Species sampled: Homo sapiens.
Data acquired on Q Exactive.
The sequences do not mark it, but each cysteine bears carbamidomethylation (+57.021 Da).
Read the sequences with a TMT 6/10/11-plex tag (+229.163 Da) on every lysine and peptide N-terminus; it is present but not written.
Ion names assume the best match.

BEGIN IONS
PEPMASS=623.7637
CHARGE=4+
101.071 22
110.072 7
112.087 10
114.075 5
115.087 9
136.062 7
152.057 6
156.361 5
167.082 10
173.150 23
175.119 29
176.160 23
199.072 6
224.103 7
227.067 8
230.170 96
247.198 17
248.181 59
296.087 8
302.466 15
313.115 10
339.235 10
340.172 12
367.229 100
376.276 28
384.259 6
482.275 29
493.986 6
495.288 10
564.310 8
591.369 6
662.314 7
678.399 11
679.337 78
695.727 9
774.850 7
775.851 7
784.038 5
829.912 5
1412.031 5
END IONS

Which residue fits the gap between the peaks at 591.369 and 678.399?
The gap comes to 87.030. The residue that fits is serine (S), residue mass 87.032.

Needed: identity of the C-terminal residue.
Residue: lysine (K).

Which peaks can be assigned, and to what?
{"376.28": "y1 +K", "591.37": "y3 +SQ", "678.40": "y4 +S", "482.28": "y6 2+ +ER", "367.23": "b1 +H", "495.29": "b2 +Q", "564.31": "b3-H3PO4", "679.34": "b4-H3PO4", "340.17": "b4-H3PO4 2+", "339.24": "a1", "101.07": "immonium Q", "110.07": "immonium H", "112.09": "immonium R-NH3", "230.17": "tag ion"}

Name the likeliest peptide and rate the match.
  HQS[+79.9663]DPS[+79.9663]EDEDERSSQK - 98%